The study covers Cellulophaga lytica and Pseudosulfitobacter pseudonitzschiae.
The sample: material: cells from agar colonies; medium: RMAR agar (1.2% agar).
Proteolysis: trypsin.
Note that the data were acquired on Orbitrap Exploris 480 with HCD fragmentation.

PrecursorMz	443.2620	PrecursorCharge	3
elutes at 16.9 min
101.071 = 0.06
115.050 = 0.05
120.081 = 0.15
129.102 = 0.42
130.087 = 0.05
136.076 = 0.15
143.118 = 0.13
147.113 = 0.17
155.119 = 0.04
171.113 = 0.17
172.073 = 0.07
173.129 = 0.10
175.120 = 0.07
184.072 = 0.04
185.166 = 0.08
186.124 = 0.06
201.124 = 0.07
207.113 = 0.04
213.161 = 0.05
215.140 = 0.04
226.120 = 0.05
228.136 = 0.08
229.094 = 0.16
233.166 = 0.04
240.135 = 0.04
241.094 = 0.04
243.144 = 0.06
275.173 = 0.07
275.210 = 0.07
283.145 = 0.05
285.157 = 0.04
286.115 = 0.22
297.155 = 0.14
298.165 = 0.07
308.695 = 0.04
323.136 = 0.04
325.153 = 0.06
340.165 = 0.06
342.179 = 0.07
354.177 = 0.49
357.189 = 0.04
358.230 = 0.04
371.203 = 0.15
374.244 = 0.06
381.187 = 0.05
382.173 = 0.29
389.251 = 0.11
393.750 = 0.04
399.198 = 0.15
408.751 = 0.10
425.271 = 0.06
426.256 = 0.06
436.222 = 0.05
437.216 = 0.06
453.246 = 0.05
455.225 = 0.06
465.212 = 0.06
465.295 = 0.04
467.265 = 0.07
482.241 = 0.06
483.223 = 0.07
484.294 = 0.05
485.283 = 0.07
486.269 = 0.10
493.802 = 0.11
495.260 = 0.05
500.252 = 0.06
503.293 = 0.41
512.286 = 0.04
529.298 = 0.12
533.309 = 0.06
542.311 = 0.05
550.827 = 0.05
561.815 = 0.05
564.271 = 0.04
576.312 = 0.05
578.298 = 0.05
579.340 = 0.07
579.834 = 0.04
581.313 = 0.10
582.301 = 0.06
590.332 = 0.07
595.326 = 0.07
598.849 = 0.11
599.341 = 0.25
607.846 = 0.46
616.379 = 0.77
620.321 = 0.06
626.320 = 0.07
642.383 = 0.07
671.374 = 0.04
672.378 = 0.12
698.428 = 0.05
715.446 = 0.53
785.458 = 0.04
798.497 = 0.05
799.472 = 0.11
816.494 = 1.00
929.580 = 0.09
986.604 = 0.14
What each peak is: 115.050 -> int GG, 129.102 -> y1-H2O, 130.087 -> y1-NH3, 143.118 -> a2, 147.113 -> y1, 171.113 -> b2, 172.073 -> int GN, 173.129 -> int TV-CO, 185.166 -> int VI-CO, 201.124 -> int TV, 213.161 -> int VI, 215.140 -> int LT, 228.136 -> b3, 229.094 -> int NN, 243.144 -> int NK, 275.210 -> y2, 285.157 -> int NGL, 286.115 -> int GGNG, 308.695 -> y5++, 325.153 -> b4-NH3, 342.179 -> b4, 357.189 -> int NNK, 358.230 -> y6++, 371.203 -> a5, 381.187 -> b5-H2O, 382.173 -> b5-NH3, 389.251 -> y3, 399.198 -> b5, 408.751 -> y7++, 465.295 -> y8++, 485.283 -> y9-NH3++, 486.269 -> y4-NH3, 493.802 -> y9++, 495.260 -> b6-NH3, 503.293 -> y4, 512.286 -> b6, 542.311 -> y10-NH3++, 550.827 -> y10++, 579.340 -> y11++, 595.326 -> b7-H2O, 598.849 -> y12-H2O++, 607.846 -> y12++, 616.379 -> y5, 698.428 -> y6-NH3, 715.446 -> y6, 798.497 -> y7-H2O, 799.472 -> y7-NH3, 816.494 -> y7, 929.580 -> y8, 986.604 -> y9
Ranked matches:
1. LGGNGLTVINNKK (confidence 0.99)
Modified residues: none; Molecular formula: C57H102N18O18; Theoretical neutral mass: 1326.7619 Da; Precursor error: +1.7 ppm; Taxon: Cellulophaga lytica; Observed mass: 1326.764 Da; Residues whose order the peaks leave open: none